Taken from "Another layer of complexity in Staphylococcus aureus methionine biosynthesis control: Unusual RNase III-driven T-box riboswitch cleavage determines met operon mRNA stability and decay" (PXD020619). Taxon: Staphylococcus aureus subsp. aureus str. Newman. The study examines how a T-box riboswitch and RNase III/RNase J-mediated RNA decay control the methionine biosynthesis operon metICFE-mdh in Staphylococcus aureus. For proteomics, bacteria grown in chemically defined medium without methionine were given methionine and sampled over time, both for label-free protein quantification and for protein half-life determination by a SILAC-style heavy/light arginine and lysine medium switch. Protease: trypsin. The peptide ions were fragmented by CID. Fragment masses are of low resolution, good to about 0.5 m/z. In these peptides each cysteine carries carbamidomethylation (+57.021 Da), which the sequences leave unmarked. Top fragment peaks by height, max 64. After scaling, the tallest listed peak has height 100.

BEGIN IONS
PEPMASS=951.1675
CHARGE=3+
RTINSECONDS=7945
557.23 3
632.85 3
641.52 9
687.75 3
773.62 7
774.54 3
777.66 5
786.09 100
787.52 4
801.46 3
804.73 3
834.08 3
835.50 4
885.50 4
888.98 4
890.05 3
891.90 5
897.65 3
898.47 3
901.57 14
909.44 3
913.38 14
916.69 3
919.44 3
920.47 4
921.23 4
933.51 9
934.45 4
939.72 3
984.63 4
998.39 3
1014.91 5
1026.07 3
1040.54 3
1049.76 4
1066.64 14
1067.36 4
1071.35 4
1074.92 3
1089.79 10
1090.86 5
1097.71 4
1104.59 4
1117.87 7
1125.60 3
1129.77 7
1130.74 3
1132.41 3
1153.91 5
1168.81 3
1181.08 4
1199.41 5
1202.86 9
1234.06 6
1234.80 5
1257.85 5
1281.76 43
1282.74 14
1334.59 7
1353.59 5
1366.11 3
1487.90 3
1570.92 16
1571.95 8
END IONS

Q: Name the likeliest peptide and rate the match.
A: AISLCQKPNLGVPSEQDINDVIEAIK
Conf.: 0.99
Lower-ranked matches: none close

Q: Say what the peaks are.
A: 641.52 = b12++, 786.09 = y14++, 787.52 = y7, 801.46 = b7, 901.57 = y8, 1125.60 = b10, 1129.77 = y10, 1130.74 = y10 isotope, 1257.85 = y11, 1281.76 = b12, 1282.74 = b12 isotope, 1570.92 = y14, 1571.95 = y14 isotope

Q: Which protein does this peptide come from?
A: Alpha-acetolactate synthase (alsS, A0A0H3KI69), residues 175 to 200.

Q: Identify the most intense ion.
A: You are looking at y14++ at m/z 786.09, which corresponds to the last 14 residues (PSEQDINDVIEAIK), charge 2+.

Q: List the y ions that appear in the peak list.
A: y7, y8, y10, y11 and y14.